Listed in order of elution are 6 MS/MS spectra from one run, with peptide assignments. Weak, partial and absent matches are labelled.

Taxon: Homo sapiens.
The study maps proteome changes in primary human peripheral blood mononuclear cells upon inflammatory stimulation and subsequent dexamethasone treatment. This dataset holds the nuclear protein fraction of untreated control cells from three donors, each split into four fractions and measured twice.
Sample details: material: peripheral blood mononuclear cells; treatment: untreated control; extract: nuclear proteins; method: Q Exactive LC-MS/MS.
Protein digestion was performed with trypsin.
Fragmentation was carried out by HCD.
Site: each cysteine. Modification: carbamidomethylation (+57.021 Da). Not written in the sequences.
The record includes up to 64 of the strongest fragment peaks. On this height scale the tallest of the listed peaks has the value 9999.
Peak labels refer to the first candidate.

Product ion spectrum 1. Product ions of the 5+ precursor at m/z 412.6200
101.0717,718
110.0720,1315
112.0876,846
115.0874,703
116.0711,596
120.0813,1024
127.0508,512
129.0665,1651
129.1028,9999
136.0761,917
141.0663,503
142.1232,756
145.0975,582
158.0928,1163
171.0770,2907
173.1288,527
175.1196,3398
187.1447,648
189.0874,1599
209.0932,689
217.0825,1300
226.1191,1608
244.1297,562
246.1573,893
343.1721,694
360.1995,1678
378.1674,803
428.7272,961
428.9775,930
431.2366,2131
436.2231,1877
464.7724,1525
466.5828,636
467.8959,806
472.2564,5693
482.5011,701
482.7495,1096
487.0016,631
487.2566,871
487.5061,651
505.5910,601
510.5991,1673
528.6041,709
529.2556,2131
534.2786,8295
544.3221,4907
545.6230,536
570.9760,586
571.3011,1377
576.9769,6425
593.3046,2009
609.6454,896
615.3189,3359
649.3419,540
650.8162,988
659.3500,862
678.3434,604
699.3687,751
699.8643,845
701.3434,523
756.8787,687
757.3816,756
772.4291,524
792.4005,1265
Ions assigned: 175.1196 is y1; 246.1573 is y2; 360.1995 is y3; 431.2366 is y4; 544.3221 is y5; 659.3500 is y6; 772.4291 is y7; 464.7724 is y8++; 472.2564 is y12+++; 510.5991 is y13+++; 534.2786 is y14+++; 576.9769 is y15+++; 615.3189 is y16+++; 505.5910 is b13+++; 158.0928 is y1-NH3; 343.1721 is y3-NH3; 699.3687 is y12-NH3++; 756.8787 is y13-NH3++; 792.4005 is y14-NH3++; 187.1447 is a2; 189.0874 is internal TD-CO; 217.0825 is internal TD; 244.1297 is internal DK; 112.0876 is Imm-R-NH3; 699.8643 is y12-NH3++ 13C; 757.3816 is y13-NH3++ 13C
Plausible peptides:
#1 ITDKADTNRDRIDIANAR via the M+1 peak 0.90

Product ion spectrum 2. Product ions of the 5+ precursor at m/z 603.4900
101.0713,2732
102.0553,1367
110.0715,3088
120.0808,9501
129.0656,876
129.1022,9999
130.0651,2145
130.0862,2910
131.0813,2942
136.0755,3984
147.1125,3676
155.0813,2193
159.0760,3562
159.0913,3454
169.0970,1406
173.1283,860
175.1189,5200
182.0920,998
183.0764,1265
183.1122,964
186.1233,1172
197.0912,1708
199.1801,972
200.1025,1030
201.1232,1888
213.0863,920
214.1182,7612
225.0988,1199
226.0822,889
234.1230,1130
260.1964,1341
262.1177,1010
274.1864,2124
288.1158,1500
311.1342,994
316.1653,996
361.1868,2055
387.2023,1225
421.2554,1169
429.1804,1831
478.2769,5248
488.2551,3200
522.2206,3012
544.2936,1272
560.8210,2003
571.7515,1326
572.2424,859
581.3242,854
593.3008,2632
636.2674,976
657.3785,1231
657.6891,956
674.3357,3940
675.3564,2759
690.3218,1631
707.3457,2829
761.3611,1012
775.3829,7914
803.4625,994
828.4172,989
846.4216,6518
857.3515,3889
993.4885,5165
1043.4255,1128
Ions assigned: 175.1189 is y1; 274.1864 is y2; 421.2554 is y3; 478.2769 is y4; 593.3008 is y5; 707.3457 is y6; 225.0988 is b2; 857.3515 is b7; 429.1804 is b7++; 1043.4255 is b8; 522.2206 is b8++; 571.7515 is b9++; 690.3218 is y6-NH3; 761.3611 is y7-NH3; 102.0553 is Imm-E; 110.0715 is Imm-H; 120.0808 is Imm-F; 159.0913 is Imm-W
Plausible peptides:
#1 SHRTEMDWVLKHSGPNSADSANDGFVR 0.90

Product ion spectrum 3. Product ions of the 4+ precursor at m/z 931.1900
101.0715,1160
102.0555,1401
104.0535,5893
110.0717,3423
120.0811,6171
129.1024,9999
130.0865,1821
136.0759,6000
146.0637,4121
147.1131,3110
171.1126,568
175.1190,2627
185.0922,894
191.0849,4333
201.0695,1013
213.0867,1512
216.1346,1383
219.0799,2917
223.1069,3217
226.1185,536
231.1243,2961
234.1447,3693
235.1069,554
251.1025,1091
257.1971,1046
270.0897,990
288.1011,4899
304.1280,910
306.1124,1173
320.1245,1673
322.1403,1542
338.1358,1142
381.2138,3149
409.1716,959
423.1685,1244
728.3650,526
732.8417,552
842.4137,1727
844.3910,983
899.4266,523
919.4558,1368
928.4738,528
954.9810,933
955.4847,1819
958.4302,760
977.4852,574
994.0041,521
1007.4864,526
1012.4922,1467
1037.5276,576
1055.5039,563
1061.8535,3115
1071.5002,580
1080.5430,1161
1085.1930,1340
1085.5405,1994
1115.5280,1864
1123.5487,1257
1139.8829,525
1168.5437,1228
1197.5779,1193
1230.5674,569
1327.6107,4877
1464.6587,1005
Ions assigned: 147.1131 is y1; 234.1447 is y2; 381.2138 is y3; 728.3650 is y6; 842.4137 is y7; 1115.5280 is y10; 1230.5674 is y11; 1327.6107 is y12; 1464.6587 is y13; 732.8417 is y13++; 1012.4922 is y25+++; 1085.1930 is y27+++; 1168.5437 is y29+++; 1197.5779 is y30+++; 219.0799 is b2; 306.1124 is b3; 1071.5002 is b27+++; 129.1024 is y1-H2O; 130.0865 is y1-NH3; 216.1346 is y2-H2O; 201.0695 is b2-H2O; 288.1011 is b3-H2O; 191.0849 is a2; 185.0922 is internal PD-CO; 213.0867 is internal PD; 223.1069 is internal SY-CO; 235.1069 is internal YA; 251.1025 is internal SY; 257.1971 is internal KK; 304.1280 is internal SYA-H2O; 320.1245 is internal SSY-H2O; 322.1403 is internal SYA; 338.1358 is internal SSY; 409.1716 is internal SSYA; 101.0715 is Imm-Q; 102.0555 is Imm-E; 104.0535 is Imm-M; 110.0717 is Imm-H; 120.0811 is Imm-F; 136.0759 is Imm-Y
Plausible peptides:
#1 MSSYAFFVQTCREEHKKKHPDSSVNFAEFSK 0.99

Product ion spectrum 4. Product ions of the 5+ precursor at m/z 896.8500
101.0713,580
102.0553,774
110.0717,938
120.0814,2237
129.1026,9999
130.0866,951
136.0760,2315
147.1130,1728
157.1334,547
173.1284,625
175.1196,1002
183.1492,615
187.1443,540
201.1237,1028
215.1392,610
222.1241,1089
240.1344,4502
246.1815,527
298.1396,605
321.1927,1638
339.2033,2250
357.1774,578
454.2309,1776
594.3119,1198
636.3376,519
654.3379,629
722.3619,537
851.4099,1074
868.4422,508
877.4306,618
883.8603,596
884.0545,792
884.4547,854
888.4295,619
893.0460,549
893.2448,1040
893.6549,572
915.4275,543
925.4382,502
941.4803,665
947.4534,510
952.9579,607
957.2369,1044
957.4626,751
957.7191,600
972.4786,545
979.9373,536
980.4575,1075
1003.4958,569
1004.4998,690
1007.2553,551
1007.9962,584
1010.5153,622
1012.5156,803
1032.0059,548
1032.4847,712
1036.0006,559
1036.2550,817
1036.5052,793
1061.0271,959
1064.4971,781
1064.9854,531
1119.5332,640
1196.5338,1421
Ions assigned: 147.1130 is y1; 246.1815 is y2; 594.3119 is y6; 722.3619 is y7; 851.4099 is y8; 980.4575 is y9; 1196.5338 is y11; 129.1026 is y1-H2O; 130.0866 is y1-NH3; 240.1344 is b2-NH3; 339.2033 is b3-NH3; 454.2309 is b4-NH3; 654.3379 is b6-NH3; 1010.5153 is b9-NH3; 101.0713 is a1; 893.2448 is prec-H2O^5; 357.1774 is internal LEN; 102.0553 is Imm-E
Plausible peptides:
#1 QKVDSLLENLEKIEKEQSKQAVEMKN(deam)DKSEEEQSSSSVK 0.15
#2 QKVDSLLEN(deam)LEKIEKEQSKQAVEMKNDKSEEEQSSSSVK 0.15
#3 Q(deam)KVDSLLENLEKIEKEQSKQAVEMKNDKSEEEQSSSSVK 0.10
#4 QKVDSLLENLEKIEKEQSKQ(deam)AVEMKNDKSEEEQSSSSVK 0.10

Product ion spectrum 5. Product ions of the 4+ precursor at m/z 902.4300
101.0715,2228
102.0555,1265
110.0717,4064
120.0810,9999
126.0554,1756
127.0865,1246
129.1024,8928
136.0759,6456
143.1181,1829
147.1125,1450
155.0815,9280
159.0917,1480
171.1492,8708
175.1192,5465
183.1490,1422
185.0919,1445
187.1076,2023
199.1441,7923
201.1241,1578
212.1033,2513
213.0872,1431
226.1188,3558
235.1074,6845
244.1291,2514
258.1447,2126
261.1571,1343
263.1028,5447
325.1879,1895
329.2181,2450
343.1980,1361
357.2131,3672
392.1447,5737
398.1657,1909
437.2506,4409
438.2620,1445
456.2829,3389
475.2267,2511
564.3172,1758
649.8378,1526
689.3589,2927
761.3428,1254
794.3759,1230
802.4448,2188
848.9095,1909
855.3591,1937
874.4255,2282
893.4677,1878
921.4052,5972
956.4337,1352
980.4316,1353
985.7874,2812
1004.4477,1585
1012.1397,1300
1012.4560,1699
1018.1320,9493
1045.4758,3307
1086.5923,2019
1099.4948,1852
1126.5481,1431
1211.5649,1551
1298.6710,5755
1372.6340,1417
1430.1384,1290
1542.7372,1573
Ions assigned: 175.1192 is y1; 437.2506 is y3; 1045.4758 is y8; 921.4052 is y15++; 1018.1320 is y26+++; 199.1441 is b2; 171.1492 is a2; 226.1188 is internal VSG-H2O; 244.1291 is internal VSG; 258.1447 is internal SGL; 343.1980 is internal VVSG; 357.2131 is internal DLK; 101.0715 is Imm-Q; 102.0555 is Imm-E; 110.0717 is Imm-H; 136.0759 is Imm-Y; 159.0917 is Imm-W
Plausible peptides:
#1 VVVSGLPPSGSWQDLKDHMREAGDVCYADVYR 0.90

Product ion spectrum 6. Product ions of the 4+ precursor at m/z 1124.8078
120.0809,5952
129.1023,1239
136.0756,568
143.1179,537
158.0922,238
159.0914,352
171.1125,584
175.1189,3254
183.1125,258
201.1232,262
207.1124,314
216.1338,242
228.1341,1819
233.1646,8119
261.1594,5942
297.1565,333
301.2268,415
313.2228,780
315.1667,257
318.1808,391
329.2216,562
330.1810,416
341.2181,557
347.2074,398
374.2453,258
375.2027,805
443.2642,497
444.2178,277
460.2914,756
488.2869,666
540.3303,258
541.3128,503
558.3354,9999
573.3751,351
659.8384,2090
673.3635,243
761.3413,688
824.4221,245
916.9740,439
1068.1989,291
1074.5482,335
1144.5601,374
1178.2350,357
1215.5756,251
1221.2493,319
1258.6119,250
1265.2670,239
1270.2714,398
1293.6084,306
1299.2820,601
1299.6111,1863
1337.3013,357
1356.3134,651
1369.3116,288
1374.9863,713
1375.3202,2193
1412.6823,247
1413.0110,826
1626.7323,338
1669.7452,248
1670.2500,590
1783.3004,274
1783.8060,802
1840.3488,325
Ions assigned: 175.1189 is y1; 558.3354 is y5; 673.3635 is y6; 659.8384 is y11++; 824.4221 is y14++; 916.9740 is y16++; 1144.5601 is y28+++; 1178.2350 is y29+++; 1221.2493 is y30+++; 1270.2714 is y31+++; 1299.2820 is y32+++; 1374.9863 is y35+++; 1412.6823 is y36+++; 261.1594 is b2; 374.2453 is b3; 488.2869 is b5; 158.0922 is y1-NH3; 540.3303 is y5-H2O; 541.3128 is y5-NH3; 233.1646 is a2; 460.2914 is a5; 143.1179 is internal IG-CO; 171.1125 is internal IG; 183.1125 is internal LS-H2O; 201.1232 is internal LS; 216.1338 is internal SK; 228.1341 is internal IGG; 315.1667 is internal GGLS; 318.1808 is internal FIG; 341.2181 is internal IGGL; 375.2027 is internal FIGG; 120.0809 is Imm-F; 136.0756 is Imm-Y; 159.0914 is Imm-W; 1299.6111 is y32+++ 13C; 1375.3202 is y35+++ 13C; 1413.0110 is y36+++ 13C
Plausible peptides:
#1 LFIGGLSFETTEESLRNYYEQWGKLTDCVVMRDPASKR 0.90